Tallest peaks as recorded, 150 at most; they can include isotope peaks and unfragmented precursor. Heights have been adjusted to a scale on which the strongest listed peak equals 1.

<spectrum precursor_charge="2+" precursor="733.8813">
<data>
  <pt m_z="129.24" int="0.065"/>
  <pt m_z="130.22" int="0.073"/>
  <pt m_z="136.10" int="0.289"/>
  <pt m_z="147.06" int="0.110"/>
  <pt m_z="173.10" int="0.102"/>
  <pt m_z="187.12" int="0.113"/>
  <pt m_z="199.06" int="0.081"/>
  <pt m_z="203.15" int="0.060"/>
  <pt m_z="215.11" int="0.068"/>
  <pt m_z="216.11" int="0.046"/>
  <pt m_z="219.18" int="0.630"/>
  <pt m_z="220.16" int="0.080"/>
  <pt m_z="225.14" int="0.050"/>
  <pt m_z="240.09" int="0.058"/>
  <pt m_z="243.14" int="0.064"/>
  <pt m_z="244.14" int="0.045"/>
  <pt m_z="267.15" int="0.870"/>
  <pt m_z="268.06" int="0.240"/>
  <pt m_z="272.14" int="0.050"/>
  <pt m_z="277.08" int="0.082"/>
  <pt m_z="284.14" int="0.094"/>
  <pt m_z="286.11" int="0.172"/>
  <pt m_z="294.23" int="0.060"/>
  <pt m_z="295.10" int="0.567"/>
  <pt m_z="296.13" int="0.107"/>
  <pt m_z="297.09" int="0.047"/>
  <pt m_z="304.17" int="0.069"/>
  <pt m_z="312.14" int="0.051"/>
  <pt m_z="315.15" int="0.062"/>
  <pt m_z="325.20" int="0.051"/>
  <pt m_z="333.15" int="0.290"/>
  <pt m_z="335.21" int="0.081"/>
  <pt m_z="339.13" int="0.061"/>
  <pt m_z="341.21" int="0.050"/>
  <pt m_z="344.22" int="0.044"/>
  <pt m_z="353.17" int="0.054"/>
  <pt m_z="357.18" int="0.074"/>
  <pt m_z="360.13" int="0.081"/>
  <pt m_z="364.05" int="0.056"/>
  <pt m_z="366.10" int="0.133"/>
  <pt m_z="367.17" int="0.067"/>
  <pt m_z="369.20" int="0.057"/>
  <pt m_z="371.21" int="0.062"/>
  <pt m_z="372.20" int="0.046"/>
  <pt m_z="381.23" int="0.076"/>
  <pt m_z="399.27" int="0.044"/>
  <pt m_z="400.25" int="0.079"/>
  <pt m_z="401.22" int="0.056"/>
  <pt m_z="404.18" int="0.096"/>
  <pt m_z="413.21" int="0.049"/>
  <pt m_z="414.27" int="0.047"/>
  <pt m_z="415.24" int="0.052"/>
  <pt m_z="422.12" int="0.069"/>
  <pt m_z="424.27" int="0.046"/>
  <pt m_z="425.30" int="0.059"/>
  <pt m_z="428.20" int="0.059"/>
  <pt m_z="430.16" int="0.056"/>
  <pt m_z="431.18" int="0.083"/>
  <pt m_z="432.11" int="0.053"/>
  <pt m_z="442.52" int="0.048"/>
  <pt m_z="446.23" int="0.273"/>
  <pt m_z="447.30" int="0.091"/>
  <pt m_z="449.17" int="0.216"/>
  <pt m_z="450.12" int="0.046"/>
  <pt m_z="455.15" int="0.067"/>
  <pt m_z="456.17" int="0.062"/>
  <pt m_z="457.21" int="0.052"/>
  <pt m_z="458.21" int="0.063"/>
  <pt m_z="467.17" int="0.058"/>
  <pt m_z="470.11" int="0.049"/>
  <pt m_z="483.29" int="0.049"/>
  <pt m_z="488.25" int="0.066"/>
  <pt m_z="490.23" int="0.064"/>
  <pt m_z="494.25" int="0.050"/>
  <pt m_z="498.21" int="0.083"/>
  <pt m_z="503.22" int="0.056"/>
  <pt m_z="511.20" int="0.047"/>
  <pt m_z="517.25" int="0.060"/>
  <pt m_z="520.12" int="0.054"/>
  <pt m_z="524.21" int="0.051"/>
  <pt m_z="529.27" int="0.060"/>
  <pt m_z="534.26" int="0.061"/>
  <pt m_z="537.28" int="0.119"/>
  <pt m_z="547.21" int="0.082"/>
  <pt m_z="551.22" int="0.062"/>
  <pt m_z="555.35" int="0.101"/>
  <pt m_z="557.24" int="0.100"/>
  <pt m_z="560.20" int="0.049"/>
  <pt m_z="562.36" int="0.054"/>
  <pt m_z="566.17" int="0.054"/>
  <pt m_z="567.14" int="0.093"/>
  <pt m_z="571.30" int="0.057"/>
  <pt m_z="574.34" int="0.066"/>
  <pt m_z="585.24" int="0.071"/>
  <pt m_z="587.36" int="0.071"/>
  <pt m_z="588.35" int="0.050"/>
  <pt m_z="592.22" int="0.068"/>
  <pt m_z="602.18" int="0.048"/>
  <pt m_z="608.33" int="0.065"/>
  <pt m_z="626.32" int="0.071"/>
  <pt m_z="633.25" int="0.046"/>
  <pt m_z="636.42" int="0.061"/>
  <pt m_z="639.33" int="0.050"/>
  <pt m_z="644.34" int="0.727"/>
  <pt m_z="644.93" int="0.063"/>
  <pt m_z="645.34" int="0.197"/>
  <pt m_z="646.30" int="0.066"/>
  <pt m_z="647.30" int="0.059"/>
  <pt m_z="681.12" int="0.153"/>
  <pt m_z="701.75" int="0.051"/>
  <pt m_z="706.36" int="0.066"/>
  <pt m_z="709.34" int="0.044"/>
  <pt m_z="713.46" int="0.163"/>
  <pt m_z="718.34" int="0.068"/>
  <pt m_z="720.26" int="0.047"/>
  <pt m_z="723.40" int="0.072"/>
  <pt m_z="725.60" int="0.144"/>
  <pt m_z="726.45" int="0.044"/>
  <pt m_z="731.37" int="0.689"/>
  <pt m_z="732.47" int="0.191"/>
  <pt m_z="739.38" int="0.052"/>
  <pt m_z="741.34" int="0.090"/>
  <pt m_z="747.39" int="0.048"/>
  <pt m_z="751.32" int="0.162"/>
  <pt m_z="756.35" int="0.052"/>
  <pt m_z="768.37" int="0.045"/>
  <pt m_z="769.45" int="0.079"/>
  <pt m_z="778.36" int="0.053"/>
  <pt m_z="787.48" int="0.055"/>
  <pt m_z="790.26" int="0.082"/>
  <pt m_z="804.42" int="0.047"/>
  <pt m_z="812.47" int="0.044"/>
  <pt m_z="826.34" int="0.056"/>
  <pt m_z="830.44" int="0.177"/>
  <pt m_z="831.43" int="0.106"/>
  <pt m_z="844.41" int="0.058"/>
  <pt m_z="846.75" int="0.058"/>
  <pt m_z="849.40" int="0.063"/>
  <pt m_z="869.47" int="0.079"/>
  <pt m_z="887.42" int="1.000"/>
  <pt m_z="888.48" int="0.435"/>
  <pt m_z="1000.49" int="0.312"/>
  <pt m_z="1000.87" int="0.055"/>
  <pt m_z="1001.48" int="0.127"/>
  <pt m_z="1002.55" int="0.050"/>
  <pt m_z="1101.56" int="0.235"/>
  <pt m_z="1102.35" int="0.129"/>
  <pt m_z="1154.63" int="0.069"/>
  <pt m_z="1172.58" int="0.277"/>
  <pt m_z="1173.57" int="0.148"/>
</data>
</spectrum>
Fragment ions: 887.42 -> y9; 267.15 -> a2; 644.34 -> y6; 731.37 -> y7; 295.10 -> b2; 888.48 -> y9 M+1; 1000.49 -> y10; 333.15 -> y3; 1172.58 -> y12; 446.23 -> y4; 1101.56 -> y11; 449.17 -> b4-H2O; 732.47 -> y7 M+1; 830.44 -> y8; 366.10 -> b3; 147.06 -> y1; 831.43 -> y8 M+1; 447.30 -> y4 M+1; 547.21 -> y5; 277.08 -> b2-H2O; 869.47 -> y9-H2O; 626.32 -> y6-H2O; 1154.63 -> y12-H2O; 718.34 -> b7-H2O; 315.15 -> y3-H2O; 529.27 -> y5-H2O; 428.20 -> y4-H2O; 467.17 -> b4; 450.12 -> b4-H2O M+1; 812.47 -> y8-H2O
Putative peptide: YMATLGVSPTIGEK (confidence 99%)
Monoisotopic mass: 1465.7487 Da
Precursor mass error: -0.4 ppm
Matched intensity: 45%
Bonds covered: 11 of 13
Taxon: Trichodesmium erythraeum
Neutral mass: 1465.748 Da

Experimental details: Sample source (organism): Trichodesmium erythraeum IMS101. Digestion protease: trypsin. The experiment used Orbitrap Fusion as its mass spectrometer. Fragment masses are of low resolution, good to about 0.5 m/z.